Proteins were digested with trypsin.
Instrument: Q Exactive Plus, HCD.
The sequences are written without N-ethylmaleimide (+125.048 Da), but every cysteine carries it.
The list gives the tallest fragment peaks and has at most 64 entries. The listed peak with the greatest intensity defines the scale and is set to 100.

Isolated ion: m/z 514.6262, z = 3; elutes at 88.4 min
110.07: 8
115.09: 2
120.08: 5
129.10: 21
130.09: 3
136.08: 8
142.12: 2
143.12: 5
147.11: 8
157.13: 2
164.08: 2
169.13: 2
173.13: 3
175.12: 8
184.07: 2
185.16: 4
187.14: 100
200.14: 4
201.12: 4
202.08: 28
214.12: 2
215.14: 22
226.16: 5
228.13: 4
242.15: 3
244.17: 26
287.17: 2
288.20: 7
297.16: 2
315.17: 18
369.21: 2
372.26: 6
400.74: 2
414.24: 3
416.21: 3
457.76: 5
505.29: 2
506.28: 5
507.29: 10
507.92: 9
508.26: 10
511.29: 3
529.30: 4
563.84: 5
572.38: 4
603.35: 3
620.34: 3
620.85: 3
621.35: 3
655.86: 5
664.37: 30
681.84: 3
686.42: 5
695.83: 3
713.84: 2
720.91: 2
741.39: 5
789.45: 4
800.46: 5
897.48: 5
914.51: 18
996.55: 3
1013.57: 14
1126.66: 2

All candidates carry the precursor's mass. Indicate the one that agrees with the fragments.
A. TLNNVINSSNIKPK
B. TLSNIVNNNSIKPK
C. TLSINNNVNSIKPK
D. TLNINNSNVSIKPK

B, sequence TLSNIVNNNSIKPK. In terms of matched b and y ions, the counts are 7 for A, 19 for B, 12 for C and 7 for D.

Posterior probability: 99%
Fragment ions: 147.11 = y1 | 244.17 = y2 | 372.26 = y3 | 572.38 = y5 | 686.42 = y6 | 800.46 = y7 | 400.74 = y7++ | 914.51 = y8 | 457.76 = y8++ | 1013.57 = y9 | 507.29 = y9++ | 1126.66 = y10 | 563.84 = y10++ | 620.85 = y11++ | 664.37 = y12++ | 720.91 = y13++ | 215.14 = b2 | 416.21 = b4 | 529.30 = b5 | 129.10 = y1-H2O | 130.09 = y1-NH3 | 226.16 = y2-H2O | 897.48 = y8-NH3 | 996.55 = y9-NH3 | 655.86 = y12-NH3++ | 511.29 = b5-H2O | 187.14 = a2 | 173.13 = int LS-CO | 184.07 = int SN-H2O | 200.14 = int NI-CO | 201.12 = int LS | 202.08 = int SN | 214.12 = int VN | 228.13 = int NI | 297.16 = int LSN-H2O | 315.17 = int LSN | 414.24 = int SNIV | 621.35 = y11++ 13C